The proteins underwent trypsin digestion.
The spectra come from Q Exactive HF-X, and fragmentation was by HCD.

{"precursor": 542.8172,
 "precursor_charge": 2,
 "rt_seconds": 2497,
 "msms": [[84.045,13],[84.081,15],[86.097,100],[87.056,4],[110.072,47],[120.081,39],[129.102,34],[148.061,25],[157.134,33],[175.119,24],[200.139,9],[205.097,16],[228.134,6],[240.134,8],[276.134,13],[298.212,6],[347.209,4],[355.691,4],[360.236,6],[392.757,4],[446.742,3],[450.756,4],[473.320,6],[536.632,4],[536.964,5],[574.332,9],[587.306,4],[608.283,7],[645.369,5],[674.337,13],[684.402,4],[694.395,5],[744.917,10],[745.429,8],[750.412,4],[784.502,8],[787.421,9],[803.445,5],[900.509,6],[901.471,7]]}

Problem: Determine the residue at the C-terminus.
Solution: Arginine [R].

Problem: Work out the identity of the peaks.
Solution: {"84.045": "imm. Q-NH3", "86.097": "imm. L/I", "110.072": "imm. H", "120.081": "imm. F", "157.134": "a2", "175.119": "y1", "276.134": "internal QF", "298.212": "b3", "450.756": "y7^2", "587.306": "y4", "674.337": "y5", "745.429": "b7-H2O", "787.421": "y6", "900.509": "y7"}

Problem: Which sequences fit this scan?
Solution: ALLLSHQFR
How sure: very strong